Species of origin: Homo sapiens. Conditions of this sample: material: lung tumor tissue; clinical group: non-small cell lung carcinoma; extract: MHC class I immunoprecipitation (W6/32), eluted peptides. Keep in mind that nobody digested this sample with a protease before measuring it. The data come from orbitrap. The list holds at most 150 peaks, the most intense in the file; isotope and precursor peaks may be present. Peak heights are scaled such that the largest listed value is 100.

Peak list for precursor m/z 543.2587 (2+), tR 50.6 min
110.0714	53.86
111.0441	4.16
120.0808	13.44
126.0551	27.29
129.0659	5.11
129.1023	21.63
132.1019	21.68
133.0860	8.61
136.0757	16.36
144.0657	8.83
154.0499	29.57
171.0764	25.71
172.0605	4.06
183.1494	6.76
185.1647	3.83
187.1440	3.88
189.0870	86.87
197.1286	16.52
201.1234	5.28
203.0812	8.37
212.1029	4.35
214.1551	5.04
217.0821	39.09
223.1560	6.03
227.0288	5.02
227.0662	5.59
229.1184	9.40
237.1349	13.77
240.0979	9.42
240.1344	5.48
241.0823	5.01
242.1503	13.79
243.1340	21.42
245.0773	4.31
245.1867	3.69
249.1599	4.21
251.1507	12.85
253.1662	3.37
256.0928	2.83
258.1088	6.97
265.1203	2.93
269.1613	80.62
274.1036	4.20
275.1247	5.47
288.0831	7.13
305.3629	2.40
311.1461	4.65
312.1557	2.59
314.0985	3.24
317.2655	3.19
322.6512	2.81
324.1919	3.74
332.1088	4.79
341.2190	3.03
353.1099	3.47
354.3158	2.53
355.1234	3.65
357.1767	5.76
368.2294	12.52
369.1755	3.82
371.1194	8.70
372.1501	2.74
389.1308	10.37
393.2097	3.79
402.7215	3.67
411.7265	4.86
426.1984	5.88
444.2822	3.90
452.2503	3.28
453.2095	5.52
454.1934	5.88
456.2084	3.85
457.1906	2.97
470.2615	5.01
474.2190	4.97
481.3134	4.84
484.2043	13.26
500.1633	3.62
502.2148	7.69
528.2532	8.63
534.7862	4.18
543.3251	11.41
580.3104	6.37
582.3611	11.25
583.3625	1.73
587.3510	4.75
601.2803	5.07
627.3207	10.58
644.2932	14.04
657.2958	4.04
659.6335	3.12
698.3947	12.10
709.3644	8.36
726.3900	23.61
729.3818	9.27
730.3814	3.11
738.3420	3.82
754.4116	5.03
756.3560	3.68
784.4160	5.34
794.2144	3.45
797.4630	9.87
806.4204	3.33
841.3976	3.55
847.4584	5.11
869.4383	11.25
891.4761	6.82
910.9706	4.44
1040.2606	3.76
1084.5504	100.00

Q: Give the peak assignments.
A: y1 = 132.10; y2 = 269.16; y3 = 368.23; y4 = 481.31; y5 = 582.36; y7 = 754.41; y8 = 869.44; b2 = 217.08; b3 = 332.11; b4 = 389.13; y2-18 = 251.15; b3-18 = 314.10; b4-18 = 371.12; a2 = 189.09; internal-GDT-18 = 256.09; internal-GDT = 274.10; internal-DGD = 288.08; imm(H) = 110.07; y5 isotope = 583.36

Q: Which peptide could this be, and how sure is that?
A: SEDGDTLVHL
Certainty: 99%
Lower-ranked matches: none

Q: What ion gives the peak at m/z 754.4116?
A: Peak m/z 754.4116 -> y7: the last 7 residues (GDTLVHL), charge 1+.